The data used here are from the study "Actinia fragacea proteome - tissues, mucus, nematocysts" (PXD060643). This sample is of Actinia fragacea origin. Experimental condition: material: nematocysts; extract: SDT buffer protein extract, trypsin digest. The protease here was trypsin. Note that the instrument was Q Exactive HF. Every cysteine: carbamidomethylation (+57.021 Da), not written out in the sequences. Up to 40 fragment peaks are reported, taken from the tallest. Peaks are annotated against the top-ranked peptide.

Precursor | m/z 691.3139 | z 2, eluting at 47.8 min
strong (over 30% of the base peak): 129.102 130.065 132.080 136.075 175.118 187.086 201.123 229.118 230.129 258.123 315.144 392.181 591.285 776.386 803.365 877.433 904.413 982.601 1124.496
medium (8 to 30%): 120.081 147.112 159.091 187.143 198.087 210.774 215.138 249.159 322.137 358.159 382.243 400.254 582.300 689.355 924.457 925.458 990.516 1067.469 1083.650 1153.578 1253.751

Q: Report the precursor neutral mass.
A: 1380.613 Da, which is the difference m/z − 1.00728 multiplied by 2.

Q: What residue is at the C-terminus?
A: Lysine, written K.

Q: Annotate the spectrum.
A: 147.112: y_1 +K, 591.285: y_5, 803.365: y_7 +PD, 904.413: y_8 +T, 1067.469: y_9 +Y, 1124.496: y_10 +G, 258.123: b_2 +AW, 315.144: b_3 +G, 129.102: y_1-18, 230.129: a_2, 322.137: internal GYT, 136.075: Imm-Y, 159.091: Imm-W

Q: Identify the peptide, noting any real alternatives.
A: AWGYTPDGNWSK
Estimated probability: 0.99
Looks chimeric with: DIYLTSGASEGIR, charge 2, m/z 691.35; its peaks: 175.118: y_1, 229.118: b_2, 392.181: b_3, 689.355: y_7, 776.386: y_8, 877.433: y_9, 990.516: y_10, 1153.578: y_11